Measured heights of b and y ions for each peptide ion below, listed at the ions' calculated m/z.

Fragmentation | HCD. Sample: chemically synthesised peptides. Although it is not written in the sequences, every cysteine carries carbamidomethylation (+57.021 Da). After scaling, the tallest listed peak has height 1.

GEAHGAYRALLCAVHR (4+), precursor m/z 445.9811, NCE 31
156.593=0.15 y2++
175.119=0.53 y1+
187.071=0.34 b2+
206.127=0.13 y3++
241.645=0.08 y4++
290.166=0.07 y7+++
312.178=1.00 y2+
321.661=0.08 y5++
395.167=0.08 b4+
411.246=0.63 y3+
420.233=0.05 y10+++
457.217=0.16 b9++
462.919=0.16 y12+++
470.263=0.11 y8++
482.283=0.55 y4+
508.605=0.92 y13+++
513.759=0.73 b10++
532.284=0.42 y14+++
570.301=0.75 b11++
575.298=0.06 y15+++
629.846=0.06 y10++
642.314=0.39 y5+
650.317=0.49 b12++
665.364=0.11 y11++
685.835=0.26 b13++
693.875=0.58 y12++
755.398=0.08 y6+

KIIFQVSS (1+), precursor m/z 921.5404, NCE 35
106.050=0.02 y1+
193.082=0.19 y2+
242.186=0.34 b2+
292.150=0.09 y3+
355.270=1.00 b3+
420.209=0.12 y4+
502.339=0.49 b4+
567.277=0.11 y5+
630.397=0.62 b5+
729.466=0.70 b6+
816.498=0.15 b7+

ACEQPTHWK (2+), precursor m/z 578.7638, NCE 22
147.113=0.14 y1+
232.075=0.74 b2+
333.192=0.34 y2+
361.118=0.30 b3+
398.709=0.01 y6++
463.230=0.11 y7++
470.251=0.09 y3+
489.176=0.35 b4+
505.711=0.01 b8++
543.245=0.47 y8++
571.299=0.05 y4+
586.229=0.02 b5+
668.352=1.00 y5+
687.277=0.04 b6+
796.410=0.20 y6+
824.336=0.21 b7+
925.453=0.57 y7+
1010.415=0.11 b8+